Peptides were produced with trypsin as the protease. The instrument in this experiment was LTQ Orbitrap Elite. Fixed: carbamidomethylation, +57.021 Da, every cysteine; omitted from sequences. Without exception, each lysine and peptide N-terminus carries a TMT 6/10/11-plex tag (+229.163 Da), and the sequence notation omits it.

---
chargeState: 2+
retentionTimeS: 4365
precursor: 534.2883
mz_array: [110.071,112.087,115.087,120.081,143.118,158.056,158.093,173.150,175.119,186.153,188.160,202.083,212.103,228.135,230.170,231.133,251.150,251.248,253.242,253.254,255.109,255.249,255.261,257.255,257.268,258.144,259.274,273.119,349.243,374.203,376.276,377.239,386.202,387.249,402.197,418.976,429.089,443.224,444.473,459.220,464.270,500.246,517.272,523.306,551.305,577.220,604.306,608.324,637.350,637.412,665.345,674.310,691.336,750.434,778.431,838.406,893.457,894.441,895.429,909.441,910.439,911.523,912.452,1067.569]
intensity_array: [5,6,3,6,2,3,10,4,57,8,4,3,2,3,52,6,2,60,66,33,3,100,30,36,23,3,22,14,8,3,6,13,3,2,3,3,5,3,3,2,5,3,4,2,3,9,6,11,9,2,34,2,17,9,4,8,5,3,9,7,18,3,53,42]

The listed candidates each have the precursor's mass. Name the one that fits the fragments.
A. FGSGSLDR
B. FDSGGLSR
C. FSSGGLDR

Option C.

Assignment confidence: 99%
Explained peaks:
* 175.119 = y1
* 230.170 = whole tag
* 1067.569 = p
* 665.345 = b5
* 691.336 = y7
* 273.119 = y2-17
* 377.239 = b1
* 608.324 = b4
* 158.093 = y1-17
* 637.350 = a5
* 750.434 = a6
* 349.243 = a1
* 112.087 = Imm-R-17
* 604.306 = y6
* 120.081 = Imm-F
* 464.270 = b2
* 893.457 = b7
* 778.431 = b6
* 517.272 = y5
* 551.305 = b3
* 500.246 = y5-17
* 386.202 = y3-17
* 443.224 = y4-17
* 202.083 = int(SGG)
* 228.135 = int(GGL)
* 523.306 = a3
* 674.310 = y7-17